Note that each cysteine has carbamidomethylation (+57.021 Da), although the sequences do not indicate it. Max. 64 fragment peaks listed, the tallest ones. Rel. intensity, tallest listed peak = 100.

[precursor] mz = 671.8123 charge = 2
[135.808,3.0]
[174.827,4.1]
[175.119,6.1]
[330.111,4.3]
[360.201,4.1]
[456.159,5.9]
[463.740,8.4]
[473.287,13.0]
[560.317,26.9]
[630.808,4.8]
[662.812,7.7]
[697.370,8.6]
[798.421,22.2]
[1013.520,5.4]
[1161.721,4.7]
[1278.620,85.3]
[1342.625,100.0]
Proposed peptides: {"[Gln->pyro-Glu]-QAM[Oxidation]SGATHSAGGLR": "99%"}
Mods: cyclisation to pyroglutamate on the N-terminus and oxidation on M3
Formula: C53H87N19O20S
Calculated mass: 1341.6095 Da
Precursor error: +0.4 ppm
Intensity explained: 66%
Bonds covered: 7 of 13
Measured neutral mass: 1341.610 Da
Order not shown by the fragments: Q1-M3, G5-A6, A10-L13
Interpreted peaks:
175.119: y1
330.111: b3
456.159: b5-H2O
463.740: y10 2+
473.287: y5
560.317: y6
662.812: p-H2O 2+
697.370: y7
798.421: y8
1013.520: y11
1342.625: p

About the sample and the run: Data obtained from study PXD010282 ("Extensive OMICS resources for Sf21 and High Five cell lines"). The study's record names Spodoptera frugiperda and Trichoplusia ni. Conditions of this sample: strain: High Five; material: cells; extract: tryptic peptides, high pH reversed-phase prefractionated; method: MaxQuant Andromeda peak list, HCD FTMS. Peptides were generated by digestion with trypsin. Peaks come from MaxQuant's processed lists, in which most multiply charged fragments are given as 1+.